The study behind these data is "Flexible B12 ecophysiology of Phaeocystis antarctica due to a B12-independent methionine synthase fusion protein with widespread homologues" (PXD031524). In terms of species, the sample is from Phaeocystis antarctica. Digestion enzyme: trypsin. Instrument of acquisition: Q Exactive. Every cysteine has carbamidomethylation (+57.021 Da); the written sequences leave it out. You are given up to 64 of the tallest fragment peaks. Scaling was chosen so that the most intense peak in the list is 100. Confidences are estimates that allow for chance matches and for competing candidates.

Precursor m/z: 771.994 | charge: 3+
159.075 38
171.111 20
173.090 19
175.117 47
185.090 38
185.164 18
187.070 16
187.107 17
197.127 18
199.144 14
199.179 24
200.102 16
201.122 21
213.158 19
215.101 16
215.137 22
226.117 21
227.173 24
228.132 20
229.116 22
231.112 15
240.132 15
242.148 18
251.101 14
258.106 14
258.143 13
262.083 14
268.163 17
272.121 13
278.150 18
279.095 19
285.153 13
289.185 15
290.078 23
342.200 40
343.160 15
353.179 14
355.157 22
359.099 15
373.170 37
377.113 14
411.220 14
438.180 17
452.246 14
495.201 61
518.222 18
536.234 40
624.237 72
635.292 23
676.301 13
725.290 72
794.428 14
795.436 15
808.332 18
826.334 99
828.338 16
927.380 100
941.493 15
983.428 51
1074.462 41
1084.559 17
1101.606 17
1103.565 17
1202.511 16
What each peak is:
| m/z | ion |
|---|---|
| 278.150 | y2 |
| 438.180 | y3 |
| 495.201 | y4 |
| 624.237 | y5 |
| 725.290 | y6 |
| 826.334 | y7 |
| 927.380 | y8 |
| 1074.462 | y9 |
| 1202.511 | y11 |
| 159.075 | b2 |
| 258.143 | b3 |
| 373.170 | b4 |
| 536.234 | b5 |
| 635.292 | b6 |
| 808.332 | y7-H2O |
| 240.132 | b3-H2O |
| 355.157 | b4-H2O |
| 518.222 | b5-H2O |
| 187.070 | internal EG |
| 187.107 | internal VD-CO |
| 215.101 | internal VD |
| 251.101 | internal DY-CO |
| 262.083 | internal CE-CO |
| 272.121 | internal GVD |
| 279.095 | internal DY |
| 290.078 | internal CE |
Suggested sequence: TGVDYVCESTGAFTTTEGCMK
P(correct): 99%
Formula: C95H148N24O37S3
Theoretical neutral mass: 2312.9599 Da
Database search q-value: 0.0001
Order not fixed by the main ion series: T1-G2, C7-T10, G11-A12, M20-K21